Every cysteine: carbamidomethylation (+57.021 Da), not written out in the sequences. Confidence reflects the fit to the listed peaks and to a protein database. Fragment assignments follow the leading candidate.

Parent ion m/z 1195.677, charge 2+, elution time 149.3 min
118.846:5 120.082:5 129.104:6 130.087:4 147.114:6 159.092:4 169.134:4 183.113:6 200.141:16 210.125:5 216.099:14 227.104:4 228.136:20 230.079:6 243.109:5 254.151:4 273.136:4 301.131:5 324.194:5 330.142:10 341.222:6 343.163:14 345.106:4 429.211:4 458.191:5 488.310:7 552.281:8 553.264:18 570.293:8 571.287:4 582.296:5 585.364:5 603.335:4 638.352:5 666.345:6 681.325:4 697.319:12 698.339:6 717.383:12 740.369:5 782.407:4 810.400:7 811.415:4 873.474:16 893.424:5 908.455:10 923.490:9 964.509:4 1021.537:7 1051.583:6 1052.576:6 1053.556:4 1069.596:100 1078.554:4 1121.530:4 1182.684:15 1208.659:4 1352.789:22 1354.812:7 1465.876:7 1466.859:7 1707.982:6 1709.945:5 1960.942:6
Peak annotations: 1069.596 -> y10, 1352.789 -> y13, 228.136 -> b2, 553.264 -> b5-NH3, 873.474 -> y8, 200.141 -> a2, 1182.684 -> y11, 343.163 -> internal-IND, 717.383 -> y6, 908.455 -> b8-NH3, 570.293 -> b5, 552.281 -> b5-H2O, 488.310 -> y4, 1021.537 -> b9-NH3, 1465.876 -> y14, 230.079 -> internal-ND, 341.222 -> b3, 129.104 -> y1-H2O, 147.114 -> y1, 1707.982 -> y16, 1052.576 -> y10-NH3, 666.345 -> b6-NH3, 1051.583 -> y10-H2O, 582.296 -> internal-PVGVND, 210.125 -> b2-H2O, 243.109 -> internal-NQ, 324.194 -> b3-NH3, 458.191 -> internal-NDDL, 1078.554 -> b10-NH3, 254.151 -> internal-PVG, 603.335 -> y5, 345.106 -> internal-NDD, 130.087 -> y1-NH3
Top hit: QVINDINQLGLIPVGVNDDLIK
Chance of being right: 99%
Could also be: -
Formula: C106H180N28O34
Matched intensity: 68%
Backbone bonds with an ion: 13 of 21
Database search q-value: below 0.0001
From protein: Nuclear pore protein (CAALFM_C201220WA, A0A1D8PGB0)
Protein positions: 849-870
Species: Candida albicans
Measured neutral mass: 2389.339 Da

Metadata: Biological source: Candida albicans. Sample details: material: isolated mitochondria; extract: FASP trypsin digest. For digestion, trypsin was used. Run on LTQ Orbitrap Elite, fragmented with HCD.